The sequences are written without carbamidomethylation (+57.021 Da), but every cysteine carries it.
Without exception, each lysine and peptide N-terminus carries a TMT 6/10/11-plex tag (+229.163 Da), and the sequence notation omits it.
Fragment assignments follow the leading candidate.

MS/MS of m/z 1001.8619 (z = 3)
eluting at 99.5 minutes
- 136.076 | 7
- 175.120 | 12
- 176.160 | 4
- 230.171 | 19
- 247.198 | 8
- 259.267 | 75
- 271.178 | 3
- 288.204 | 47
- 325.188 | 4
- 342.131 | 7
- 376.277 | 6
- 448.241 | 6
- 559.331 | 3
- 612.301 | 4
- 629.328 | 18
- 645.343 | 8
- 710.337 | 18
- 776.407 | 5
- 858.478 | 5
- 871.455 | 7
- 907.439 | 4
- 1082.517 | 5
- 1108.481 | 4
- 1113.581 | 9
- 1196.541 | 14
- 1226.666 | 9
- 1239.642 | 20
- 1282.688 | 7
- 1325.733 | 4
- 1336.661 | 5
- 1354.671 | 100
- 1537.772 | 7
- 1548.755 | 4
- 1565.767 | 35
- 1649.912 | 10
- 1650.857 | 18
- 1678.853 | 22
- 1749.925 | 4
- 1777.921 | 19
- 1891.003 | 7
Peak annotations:
175.12,y1
288.20,y2
629.33,y5
871.46,y7
1113.58,y9
1226.67,y10
1325.73,y11
1649.91,y14
448.24,b1
710.34,b3
1239.64,b6
1354.67,b7
1565.77,b9
1678.85,b10
1777.92,b11
1891.00,b12
271.18,y2-NH3
612.30,y5-NH3
1336.66,b7-H2O
1548.76,b9-NH3
1537.77,a9
1650.86,a10
1749.93,a11
325.19,internal PNL
342.13,internal PED
645.34,internal DGKD
230.17,tag ion
Best hit: W(+31.99)FDGKDDPNLVILEIEPEDIR
Estimated probability: 90%
PTMs: dioxidation on W1
Theoretical neutral mass: 3002.5643 Da
Intensity explained: 74%
Bond coverage: 12 of 20
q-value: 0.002
From protein: General stress protein 26 (ydaG, P80238)
Precursor neutral mass: 3002.564 Da
Residues whose order the peaks leave open: F2-D3, G4-D6, P8-N9, L13-E14, I15-E16, P17-D19

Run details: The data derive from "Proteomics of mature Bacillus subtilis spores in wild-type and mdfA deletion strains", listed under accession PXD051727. Biological source: Bacillus subtilis PY79. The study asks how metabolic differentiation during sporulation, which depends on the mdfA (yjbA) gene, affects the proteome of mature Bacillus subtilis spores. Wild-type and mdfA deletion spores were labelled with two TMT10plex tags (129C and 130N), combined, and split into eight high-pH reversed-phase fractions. Cleaved with trypsin. What were the spectra measured on? Orbitrap Fusion.